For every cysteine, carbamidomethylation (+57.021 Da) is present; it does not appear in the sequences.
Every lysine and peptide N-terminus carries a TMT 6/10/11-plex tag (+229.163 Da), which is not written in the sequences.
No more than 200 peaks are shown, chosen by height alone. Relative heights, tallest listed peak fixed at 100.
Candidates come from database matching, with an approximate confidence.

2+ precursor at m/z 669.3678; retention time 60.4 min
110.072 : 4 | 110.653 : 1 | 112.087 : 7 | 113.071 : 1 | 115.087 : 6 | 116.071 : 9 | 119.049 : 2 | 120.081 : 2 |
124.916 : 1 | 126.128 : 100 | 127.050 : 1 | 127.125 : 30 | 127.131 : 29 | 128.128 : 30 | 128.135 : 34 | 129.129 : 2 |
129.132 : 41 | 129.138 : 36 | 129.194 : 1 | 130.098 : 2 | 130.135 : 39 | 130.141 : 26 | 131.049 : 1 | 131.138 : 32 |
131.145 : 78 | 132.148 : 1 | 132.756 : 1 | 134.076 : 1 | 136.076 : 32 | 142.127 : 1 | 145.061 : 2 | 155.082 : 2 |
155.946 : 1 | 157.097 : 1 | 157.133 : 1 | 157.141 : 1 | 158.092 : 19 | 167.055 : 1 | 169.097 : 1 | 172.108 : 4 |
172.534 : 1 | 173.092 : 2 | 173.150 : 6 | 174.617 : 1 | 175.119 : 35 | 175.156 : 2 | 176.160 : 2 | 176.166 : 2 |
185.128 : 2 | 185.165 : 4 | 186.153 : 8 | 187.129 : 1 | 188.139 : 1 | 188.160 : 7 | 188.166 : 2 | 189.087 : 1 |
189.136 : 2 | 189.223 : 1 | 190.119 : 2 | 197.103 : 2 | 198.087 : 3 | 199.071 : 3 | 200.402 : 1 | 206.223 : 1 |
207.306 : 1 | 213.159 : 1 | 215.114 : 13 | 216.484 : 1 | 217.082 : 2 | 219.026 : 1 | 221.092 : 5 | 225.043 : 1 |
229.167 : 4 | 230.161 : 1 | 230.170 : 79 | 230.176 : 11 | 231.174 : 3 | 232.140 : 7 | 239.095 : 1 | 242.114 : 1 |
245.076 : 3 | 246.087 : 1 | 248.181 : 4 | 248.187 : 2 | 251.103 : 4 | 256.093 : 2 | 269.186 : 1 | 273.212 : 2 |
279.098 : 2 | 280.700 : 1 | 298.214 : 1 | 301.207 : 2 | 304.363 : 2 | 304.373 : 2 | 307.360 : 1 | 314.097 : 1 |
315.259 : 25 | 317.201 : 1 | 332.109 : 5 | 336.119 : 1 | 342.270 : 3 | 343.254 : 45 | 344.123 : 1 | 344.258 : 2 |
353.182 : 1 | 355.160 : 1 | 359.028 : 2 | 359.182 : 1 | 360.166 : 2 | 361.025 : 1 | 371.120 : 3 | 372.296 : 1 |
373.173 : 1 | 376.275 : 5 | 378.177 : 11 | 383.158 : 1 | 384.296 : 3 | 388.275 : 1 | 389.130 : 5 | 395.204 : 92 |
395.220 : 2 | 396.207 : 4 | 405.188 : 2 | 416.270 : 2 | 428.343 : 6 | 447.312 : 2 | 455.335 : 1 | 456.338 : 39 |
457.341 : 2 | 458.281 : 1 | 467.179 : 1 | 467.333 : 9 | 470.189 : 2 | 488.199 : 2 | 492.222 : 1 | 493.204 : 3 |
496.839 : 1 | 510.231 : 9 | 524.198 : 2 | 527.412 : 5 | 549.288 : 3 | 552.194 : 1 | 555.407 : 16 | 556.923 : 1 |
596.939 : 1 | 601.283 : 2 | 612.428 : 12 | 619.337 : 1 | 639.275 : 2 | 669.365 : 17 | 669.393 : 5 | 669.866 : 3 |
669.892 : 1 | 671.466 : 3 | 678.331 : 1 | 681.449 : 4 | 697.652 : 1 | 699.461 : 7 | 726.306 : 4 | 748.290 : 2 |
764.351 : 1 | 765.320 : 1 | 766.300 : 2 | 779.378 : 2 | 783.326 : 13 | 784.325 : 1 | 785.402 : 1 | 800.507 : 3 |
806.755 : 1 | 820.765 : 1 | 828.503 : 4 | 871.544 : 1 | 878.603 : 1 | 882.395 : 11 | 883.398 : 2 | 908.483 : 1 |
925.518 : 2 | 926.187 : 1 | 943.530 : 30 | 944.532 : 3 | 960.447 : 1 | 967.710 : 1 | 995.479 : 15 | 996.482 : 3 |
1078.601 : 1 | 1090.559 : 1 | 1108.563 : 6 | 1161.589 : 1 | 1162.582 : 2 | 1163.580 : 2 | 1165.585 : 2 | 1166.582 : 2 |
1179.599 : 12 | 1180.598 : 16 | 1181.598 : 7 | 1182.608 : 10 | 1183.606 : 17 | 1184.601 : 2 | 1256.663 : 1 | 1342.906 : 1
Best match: LLVGSEDYGR
Assignment confidence: high, 99%
Theoretical neutral mass: 1336.7190 Da; Intensity explained: 78%; Bonds covered: 9 of 9; Protein match: Spectrin alpha chain, non-erythrocytic 1 (SPTAN1, Q13813); Protein positions: 1785-1794; Organism: Homo sapiens; Residues whose order the peaks leave open: none
Explained peaks:
- Imm-R-NH3, 112.087
- reporter ion, 126.128
- int(GS-H2O), 127.050
- reporter ion, 127.125
- reporter ion, 127.131
- reporter ion, 128.128
- reporter ion, 128.135
- reporter ion, 129.129
- reporter ion, 129.132
- reporter ion, 129.138
- reporter ion, 130.135
- reporter ion, 130.141
- reporter ion, 131.138
- reporter ion, 131.145
- reporter ion M+1, 132.148
- Imm-Y, 136.076
- int(GS), 145.061
- int(VG), 157.097
- y1-NH3, 158.092
- y1, 175.119
- int(LV-CO), 185.165
- int(SE-CO), 189.087
- int(SE-H2O), 199.071
- int(LV), 213.159
- y2-NH3, 215.114
- int(SE), 217.082
- int(YG), 221.092
- intact tag, 230.170
- intact tag M+1, 231.174
- y2, 232.140
- int(ED), 245.076
- int(DY-CO), 251.103
- int(DY), 279.098
- int(SED-H2O), 314.097
- a1, 315.259
- int(SED), 332.109
- int(DYG), 336.119
- b1, 343.254
- b1 M+1, 344.258
- int(VGSE), 373.173
- y3-NH3, 378.177
- y7-H2O^2, 383.158
- int(GSED), 389.130
- y3, 395.204
- y3 M+1, 396.207
- a2, 428.343
- b2, 456.338
- b2 M+1, 457.341
- y4-H2O, 492.222
- y4-NH3, 493.204
- y4, 510.231
- a3, 527.412
- b3, 555.407
- b4, 612.428
- y5, 639.275
- precursor^2, 669.365
- precursor^2 M+1, 669.866
- a5, 671.466
- b5-H2O, 681.449
- b5, 699.461
- y6, 726.306
- y7-H2O, 765.320
- y7-NH3, 766.300
- y7, 783.326
- y7 M+1, 784.325
- a6, 800.507
- b6, 828.503
- y8, 882.395
- y8 M+1, 883.398
- b7-H2O, 925.518
- b7, 943.530
- b7 M+1, 944.532
- y9, 995.479
- y9 M+1, 996.482

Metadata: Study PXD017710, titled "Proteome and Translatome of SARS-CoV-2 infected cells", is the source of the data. Organism: Homo sapiens. The sample: run type: fraction series; material: cells; fraction: 4. Digested with trypsin. Instrument: Q Exactive HF, HCD.